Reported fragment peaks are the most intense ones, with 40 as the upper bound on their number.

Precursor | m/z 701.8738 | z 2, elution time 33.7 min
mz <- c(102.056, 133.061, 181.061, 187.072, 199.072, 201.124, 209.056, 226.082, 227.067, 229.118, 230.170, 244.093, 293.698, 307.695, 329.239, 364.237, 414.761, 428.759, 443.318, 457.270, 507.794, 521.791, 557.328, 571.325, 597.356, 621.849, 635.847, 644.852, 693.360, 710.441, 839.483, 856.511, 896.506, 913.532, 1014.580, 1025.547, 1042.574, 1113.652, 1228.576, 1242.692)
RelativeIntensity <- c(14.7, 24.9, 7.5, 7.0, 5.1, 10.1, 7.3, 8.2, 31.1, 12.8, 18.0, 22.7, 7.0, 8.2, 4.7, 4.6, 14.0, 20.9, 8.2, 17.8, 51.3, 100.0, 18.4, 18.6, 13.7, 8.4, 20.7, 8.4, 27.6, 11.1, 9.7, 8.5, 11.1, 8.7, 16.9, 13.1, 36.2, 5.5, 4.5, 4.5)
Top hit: (tmt)-VRELEGEVEN
Confidence in the match: 99%
Other contenders: none
Intensity explained: 69%
Observed mass: 1401.733 Da
Labelled peaks: 133.061 is y1, 329.239 is b1, 856.511 is b5, 428.759 is b5^2, 913.532 is b6, 457.270 is b6^2, 1042.574 is b7, 521.791 is b7^2, 571.325 is b8^2, 635.847 is b9^2, 244.093 is y2-H2O, 597.356 is b3-NH3, 710.441 is b4-NH3, 839.483 is b5-NH3, 896.506 is b6-NH3, 1025.547 is b7-NH3, 1014.580 is a7, 693.360 is precursor-NH3^2, 187.072 is internal EG, 201.124 is internal EV-CO, 229.118 is internal EV, 102.056 is E immonium, 230.170 is intact tag

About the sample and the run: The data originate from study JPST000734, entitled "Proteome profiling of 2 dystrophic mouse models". The sample was obtained from Mus musculus. Sample details: strain: C57BL/6 background; material: tibialis anterior muscle; health: mixed: healthy and Duchenne muscular dystrophy models; multiplexed genotypes: wild type, mdx, mdx52 (3 mice each); fraction: IEF fraction 25. Digested with trypsin. The peptide ions were fragmented by HCD; the mass spectrometer was Q Exactive.